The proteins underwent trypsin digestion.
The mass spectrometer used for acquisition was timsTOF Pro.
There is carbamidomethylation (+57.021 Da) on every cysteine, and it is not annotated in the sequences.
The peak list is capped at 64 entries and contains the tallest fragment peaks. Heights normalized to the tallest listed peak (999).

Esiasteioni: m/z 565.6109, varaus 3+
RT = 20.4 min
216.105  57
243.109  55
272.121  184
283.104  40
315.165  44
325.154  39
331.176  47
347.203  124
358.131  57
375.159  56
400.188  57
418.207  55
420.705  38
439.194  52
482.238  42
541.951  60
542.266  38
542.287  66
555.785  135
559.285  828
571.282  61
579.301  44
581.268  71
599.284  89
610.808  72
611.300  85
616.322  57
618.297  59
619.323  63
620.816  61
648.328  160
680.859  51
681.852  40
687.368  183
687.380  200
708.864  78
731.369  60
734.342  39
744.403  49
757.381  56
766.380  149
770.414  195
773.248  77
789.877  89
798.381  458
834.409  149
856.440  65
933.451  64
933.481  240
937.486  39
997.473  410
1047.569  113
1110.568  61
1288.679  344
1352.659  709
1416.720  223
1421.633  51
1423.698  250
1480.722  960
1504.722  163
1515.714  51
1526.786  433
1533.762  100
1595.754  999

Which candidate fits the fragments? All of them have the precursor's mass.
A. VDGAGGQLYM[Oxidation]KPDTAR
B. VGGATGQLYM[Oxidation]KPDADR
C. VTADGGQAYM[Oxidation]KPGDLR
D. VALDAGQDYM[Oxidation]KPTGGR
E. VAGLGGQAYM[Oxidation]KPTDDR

The peptide is VDGAGGQLYM[Oxidation]KPDTAR (A).

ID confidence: 0.99
Peak identities: 243.109 internal GGQ; 272.121 b3; 325.154 b4-H2O; 347.203 y3; 400.188 b5; 439.194 b6-H2O; 542.266 y5-NH3; 555.785 y9^2; 559.285 y5; 610.808 y10-H2O^2; 611.300 y10-NH3^2; 616.322 y11-CH4SO^2; 648.328 y11^2; 687.380 y6; 766.380 y15-CH4SO^2; 770.414 y7-CH4SO; 789.877 y15-NH3^2; 798.381 y15^2; 834.409 y7; 933.481 y8-CH4SO; 997.473 y8; 1110.568 y9; 1352.659 y12; 1416.720 y14-CH4SO; 1423.698 y13; 1480.722 y14; 1595.754 y15